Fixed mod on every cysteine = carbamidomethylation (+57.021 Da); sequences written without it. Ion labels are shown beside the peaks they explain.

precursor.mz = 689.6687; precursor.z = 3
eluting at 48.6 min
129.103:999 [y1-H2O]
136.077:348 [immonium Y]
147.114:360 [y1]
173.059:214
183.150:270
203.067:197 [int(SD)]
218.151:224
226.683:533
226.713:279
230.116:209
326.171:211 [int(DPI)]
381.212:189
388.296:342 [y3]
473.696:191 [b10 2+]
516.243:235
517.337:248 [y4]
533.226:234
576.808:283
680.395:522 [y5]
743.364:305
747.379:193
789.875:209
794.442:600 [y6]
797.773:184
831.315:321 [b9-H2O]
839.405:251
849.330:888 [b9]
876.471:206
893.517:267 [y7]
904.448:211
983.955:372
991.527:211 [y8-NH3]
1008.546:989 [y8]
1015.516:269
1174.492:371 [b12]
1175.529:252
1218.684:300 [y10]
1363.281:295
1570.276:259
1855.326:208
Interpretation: GGSDDSSKDPIDVNYEKLK
Confidence: confident
Molecular formula: C87H139N23O35
Theoretical neutral mass: 2065.9804 Da
Mass error: +1.9 ppm
Bonds covered: 9 of 18
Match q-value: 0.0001
From protein: Poly [ADP-ribose] polymerase 1 (PARP1, P09874)
Precursor neutral mass: 2065.984 Da
Order not fixed by the main ion series: G1-D9, K17-L18

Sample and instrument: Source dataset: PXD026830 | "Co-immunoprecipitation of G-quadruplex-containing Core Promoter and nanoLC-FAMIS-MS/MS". Organism(s): Homo sapiens. Recorded for this sample: strain: HEK293T; material: nuclear extract; extract: pull-down with biotinylated G4-containing core promoter DNA; treatment: vehicle (DMSO). Cleavage enzyme: trypsin. MS instrument: Orbitrap Exploris 480 | fragmentation: HCD.